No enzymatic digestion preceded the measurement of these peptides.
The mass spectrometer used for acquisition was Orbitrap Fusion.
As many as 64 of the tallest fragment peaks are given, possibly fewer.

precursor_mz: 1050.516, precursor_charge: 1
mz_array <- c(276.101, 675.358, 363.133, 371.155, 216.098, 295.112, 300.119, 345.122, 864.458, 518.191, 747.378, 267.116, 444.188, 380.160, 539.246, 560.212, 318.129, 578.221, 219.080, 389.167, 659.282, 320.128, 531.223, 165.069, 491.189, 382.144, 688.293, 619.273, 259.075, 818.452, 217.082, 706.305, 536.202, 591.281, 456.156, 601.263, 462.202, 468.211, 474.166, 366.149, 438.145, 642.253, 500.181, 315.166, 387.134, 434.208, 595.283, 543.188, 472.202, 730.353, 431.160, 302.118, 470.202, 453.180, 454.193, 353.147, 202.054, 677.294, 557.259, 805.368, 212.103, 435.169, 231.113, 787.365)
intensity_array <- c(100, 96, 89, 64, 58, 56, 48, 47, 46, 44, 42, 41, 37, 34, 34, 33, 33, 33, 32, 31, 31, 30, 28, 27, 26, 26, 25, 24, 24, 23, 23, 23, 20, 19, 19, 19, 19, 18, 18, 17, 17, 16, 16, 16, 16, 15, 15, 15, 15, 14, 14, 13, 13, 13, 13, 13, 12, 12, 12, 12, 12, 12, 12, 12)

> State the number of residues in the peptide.
Peptide length = 9 residues.

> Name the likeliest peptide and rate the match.
1. SQM[Oxidation]QSVIEL: 0.99

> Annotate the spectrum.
{"216.098": "b2", "363.133": "b3", "491.189": "b4", "578.221": "b5", "677.294": "b6", "474.166": "b4-NH3", "560.212": "b5-H2O", "659.282": "b6-H2O"}

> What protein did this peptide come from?
Isoleucine--tRNA ligase, cytoplasmic (IARS1, P41252), residues 823 to 831.

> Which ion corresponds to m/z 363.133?
At m/z 363.133: b3, corresponding to the first 3 residues (SQM), charge 1+.